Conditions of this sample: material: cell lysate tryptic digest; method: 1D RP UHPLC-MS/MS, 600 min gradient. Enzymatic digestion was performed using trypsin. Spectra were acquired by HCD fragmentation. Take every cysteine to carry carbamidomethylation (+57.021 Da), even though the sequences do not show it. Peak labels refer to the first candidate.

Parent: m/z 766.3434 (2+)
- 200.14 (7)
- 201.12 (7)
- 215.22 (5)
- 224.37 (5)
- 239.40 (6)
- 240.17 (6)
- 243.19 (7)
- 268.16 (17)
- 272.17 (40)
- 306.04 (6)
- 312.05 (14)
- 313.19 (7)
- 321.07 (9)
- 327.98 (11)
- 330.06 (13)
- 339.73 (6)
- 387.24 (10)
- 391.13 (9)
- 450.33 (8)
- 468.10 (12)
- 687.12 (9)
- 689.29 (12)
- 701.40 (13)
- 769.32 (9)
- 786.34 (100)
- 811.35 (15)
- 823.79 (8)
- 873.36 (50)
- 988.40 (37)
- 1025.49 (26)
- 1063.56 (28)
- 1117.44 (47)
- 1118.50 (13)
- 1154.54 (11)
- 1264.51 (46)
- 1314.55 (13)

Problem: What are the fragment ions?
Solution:
- y2, 272.17
- y5, 689.29
- y6, 786.34
- y7, 873.36
- y8, 988.40
- y9, 1117.44
- y10, 1264.51
- b3, 268.16
- y6-17, 769.32
- a3, 240.17
- internal-CC, 321.07

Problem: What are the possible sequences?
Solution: GPLFEDSPPCCPR - 0.99

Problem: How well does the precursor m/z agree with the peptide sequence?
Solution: The m/z should be 766.3370 in theory, so the error is +8.3 ppm.

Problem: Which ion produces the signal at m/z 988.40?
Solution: The m/z 988.40 peak is y8, meaning the last 8 residues (DSPPCCPR), charge 1+.

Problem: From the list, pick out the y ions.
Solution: y2, y5, y6, y7, y8, y9 and y10.

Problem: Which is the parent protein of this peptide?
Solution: Ribonuclease 3 (DROSHA, Q9NRR4), residues 666 to 678.